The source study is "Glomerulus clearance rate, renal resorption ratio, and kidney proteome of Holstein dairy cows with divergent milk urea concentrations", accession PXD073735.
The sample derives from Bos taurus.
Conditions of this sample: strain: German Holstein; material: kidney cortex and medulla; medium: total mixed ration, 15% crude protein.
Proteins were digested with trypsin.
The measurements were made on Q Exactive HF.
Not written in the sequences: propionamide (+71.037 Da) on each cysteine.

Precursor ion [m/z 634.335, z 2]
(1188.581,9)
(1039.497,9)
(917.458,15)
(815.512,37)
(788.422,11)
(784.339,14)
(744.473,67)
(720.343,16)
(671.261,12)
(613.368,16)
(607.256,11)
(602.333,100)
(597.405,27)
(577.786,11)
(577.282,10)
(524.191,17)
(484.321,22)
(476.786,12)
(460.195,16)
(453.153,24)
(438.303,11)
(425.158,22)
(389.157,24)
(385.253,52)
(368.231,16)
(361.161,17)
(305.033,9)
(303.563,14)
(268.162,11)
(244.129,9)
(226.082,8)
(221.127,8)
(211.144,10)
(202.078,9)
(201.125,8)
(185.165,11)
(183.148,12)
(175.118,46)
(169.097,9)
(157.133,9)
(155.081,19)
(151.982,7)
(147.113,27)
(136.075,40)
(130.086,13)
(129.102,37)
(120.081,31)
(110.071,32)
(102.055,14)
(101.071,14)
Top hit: [Gln->pyro-Glu]-QGM[Oxidation]HAFIVPIR
Assignment confidence: 99%
Chemical formula: C58H90N16O14S; Protein: Acyl-coenzyme A oxidase (ACOX2, A0AAA9TCA5)
Ion assignments: immonium Q (101.071), immonium H (110.071), immonium F (120.081), y1+ (175.118), int PI-CO (183.148), int PI (211.144), y3-NH3+ (368.231), y3+ (385.253), b4-CH4SO+ (389.157), a4+ (425.158), b4+ (453.153), b5-CH4SO+ (460.195), y8++ (476.786), y4+ (484.321), b5+ (524.191), y5+ (597.405), precursor-CH4SO++ (602.333), b6-CH4SO+ (607.256), b6+ (671.261), b7-CH4SO+ (720.343), y6+ (744.473), b7+ (784.339), y7+ (815.512)